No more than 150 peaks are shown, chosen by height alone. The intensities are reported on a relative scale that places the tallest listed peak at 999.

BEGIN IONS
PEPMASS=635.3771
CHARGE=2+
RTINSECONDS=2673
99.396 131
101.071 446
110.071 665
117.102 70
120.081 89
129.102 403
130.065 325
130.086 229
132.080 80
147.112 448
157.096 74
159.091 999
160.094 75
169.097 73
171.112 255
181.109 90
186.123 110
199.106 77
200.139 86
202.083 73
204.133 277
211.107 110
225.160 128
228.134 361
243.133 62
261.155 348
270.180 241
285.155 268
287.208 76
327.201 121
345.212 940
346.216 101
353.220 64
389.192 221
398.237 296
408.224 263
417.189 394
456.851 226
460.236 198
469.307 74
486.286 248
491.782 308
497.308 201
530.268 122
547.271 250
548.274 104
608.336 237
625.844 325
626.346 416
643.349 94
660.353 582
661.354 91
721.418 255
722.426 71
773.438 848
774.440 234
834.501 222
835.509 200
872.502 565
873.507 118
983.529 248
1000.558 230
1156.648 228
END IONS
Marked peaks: 345.212: y3; 773.438: y7; 660.353: y6; 872.502: y8; 147.112: y1; 101.071: Q immonium; 129.102: y1-H2O; 228.134: VQ internal; 491.782: y9-H2O^2; 398.237: b4; 285.155: GVQ internal; 171.112: b2; 547.271: y5; 983.529: y9-NH3; 270.180: b3; 774.440: y7 iso1; 1000.558: y9; 130.086: y1-NH3; 1156.648: y11; 497.308: b5; 460.236: y4; 327.201: y3-H2O; 873.507: y8 iso1; 548.274: y5 iso1; 346.216: y3 iso1; 661.354: y6 iso1; 200.139: VQ-CO internal; 199.106: PT internal; 157.096: GV internal
Best candidate: LGVQVIISDPTK
Probability: 99%
Mods: none; Monoisotopic mass: 1268.7340 Da; Intensity explained: 54%; Neutral mass: 1268.740 Da

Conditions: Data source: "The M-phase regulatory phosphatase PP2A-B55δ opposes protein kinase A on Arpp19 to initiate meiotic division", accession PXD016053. Species: Xenopus laevis. For digestion, trypsin was used. MS/MS acquired on Q Exactive Plus.